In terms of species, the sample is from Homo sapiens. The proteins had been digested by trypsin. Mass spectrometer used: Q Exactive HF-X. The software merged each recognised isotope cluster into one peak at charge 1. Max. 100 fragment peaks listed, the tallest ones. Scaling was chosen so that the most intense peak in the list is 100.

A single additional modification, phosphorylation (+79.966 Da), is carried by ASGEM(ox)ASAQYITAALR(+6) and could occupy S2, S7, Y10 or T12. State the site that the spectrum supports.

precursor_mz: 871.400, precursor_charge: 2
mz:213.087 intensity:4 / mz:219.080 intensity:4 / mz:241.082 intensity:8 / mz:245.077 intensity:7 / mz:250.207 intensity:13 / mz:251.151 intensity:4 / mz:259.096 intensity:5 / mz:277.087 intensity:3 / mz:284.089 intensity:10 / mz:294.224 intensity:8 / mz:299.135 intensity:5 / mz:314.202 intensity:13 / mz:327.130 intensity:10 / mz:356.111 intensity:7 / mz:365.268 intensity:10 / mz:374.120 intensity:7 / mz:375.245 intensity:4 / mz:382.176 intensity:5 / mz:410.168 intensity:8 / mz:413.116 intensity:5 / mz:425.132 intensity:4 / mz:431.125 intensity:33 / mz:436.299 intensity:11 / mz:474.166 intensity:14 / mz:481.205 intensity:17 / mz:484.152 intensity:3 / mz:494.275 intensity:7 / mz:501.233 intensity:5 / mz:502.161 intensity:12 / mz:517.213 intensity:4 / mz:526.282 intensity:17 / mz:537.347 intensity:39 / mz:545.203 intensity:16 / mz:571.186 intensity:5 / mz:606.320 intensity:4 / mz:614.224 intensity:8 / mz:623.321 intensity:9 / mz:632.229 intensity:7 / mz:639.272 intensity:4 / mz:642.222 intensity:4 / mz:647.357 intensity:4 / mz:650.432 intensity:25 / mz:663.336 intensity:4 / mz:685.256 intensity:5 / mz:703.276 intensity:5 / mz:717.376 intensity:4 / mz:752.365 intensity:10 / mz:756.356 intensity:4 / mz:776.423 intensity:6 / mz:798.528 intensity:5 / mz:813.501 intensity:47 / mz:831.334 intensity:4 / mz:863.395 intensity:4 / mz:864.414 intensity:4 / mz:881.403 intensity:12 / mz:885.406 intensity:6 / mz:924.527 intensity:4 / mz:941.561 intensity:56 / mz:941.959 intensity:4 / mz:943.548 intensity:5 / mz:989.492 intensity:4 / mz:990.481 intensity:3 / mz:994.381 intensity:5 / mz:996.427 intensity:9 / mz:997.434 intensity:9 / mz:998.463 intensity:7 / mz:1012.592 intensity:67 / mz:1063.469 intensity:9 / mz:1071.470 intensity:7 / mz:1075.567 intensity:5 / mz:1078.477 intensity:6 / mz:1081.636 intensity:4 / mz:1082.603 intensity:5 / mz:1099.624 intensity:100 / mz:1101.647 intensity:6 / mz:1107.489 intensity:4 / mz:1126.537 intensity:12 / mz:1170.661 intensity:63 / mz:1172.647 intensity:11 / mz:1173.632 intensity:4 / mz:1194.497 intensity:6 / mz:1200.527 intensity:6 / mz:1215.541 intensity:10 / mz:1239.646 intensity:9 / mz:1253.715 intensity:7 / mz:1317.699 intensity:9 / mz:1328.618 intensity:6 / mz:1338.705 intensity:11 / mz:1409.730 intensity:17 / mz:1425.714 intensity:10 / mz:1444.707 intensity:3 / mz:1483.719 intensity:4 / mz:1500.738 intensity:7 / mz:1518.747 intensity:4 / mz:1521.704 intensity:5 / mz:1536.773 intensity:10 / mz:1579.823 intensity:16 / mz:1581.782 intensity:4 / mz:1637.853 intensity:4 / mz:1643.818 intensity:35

S2 is the modified position, so the peptide reads AS(ph)GEM(ox)ASAQYITAALR(+6). S2 accounts for y10 at 1099.624, y11 at 1170.661 and y12 at 1317.699, which S7 cannot do. Ion evidence (y9 at 1012.592, y10 at 1099.624 and y11 at 1170.661) fits S2, not Y10. The signal assigned to y9 at 1012.592, y10 at 1099.624 and y11 at 1170.661 is compatible with S2 and not with T12.

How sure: almost certain
Annotation:
mz,ion
294.22,y2
436.30,y4
537.35,y5
650.43,y6
813.50,y7
941.56,y8
1012.59,y9
1099.62,y10
1170.66,y11
1317.70,y12
924.53,y8-17
1082.60,y10-17
327.13,b4-98
474.17,b5-98
545.20,b6-98
703.28,b8-98
831.33,b9-98
1107.49,b11-98
219.08,M(ox)A internal
277.09,EM(ox) internal